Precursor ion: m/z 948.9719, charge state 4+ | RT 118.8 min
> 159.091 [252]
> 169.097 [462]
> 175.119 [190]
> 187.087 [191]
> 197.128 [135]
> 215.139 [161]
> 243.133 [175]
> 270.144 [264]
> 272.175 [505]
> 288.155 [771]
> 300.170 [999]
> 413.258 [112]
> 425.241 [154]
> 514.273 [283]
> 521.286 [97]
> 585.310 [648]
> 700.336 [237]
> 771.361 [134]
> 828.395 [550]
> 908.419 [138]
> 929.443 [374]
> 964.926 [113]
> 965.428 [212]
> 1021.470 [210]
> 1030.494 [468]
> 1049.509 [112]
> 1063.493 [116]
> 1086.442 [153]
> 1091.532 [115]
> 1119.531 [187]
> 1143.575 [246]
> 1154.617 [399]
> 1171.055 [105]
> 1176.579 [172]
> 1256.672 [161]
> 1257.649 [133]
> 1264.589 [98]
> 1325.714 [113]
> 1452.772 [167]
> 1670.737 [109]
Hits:
1) LWLGPDDGFLPHGLAGGAHDADQPVLLTTGADAPNGAR	probable
Chemical formula: C168H254N48O53
Calculated mass: 3791.8656 Da
Intensity explained: 59%
Bond coverage: 12 of 37
From protein: DNA polymerase III, chi subunit, putative (SPO2452, Q5LQN6)
Residues: 49-86
Protein's organism: Ruegeria pomeroyi
Precursor neutral mass: 3791.858 Da
Residues the ladder does not order: L1-W2, G4-A21, D22-Q23, P24-L26, G30-A31, P34-A37
Marked peaks:
159.091  W immonium
169.097  int(AP)
175.119  y1+
197.128  int(PV)
215.139  int(LT)
272.175  a2+
300.170  b2+
413.258  b3+
514.273  y5+
585.310  y6+
700.336  y7+
828.395  y9+
929.443  y10+
1030.494  y11+
1049.509  b21++
1143.575  y12+
1171.055  b23++
1452.772  y15+

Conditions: Organisms in this study: Alteromonas macleodii and Ruegeria pomeroyi DSS-3. Experimental condition: strain: DSS-3; material: cells; medium: acetate. Protease for the digest: trypsin. Run on Orbitrap Fusion.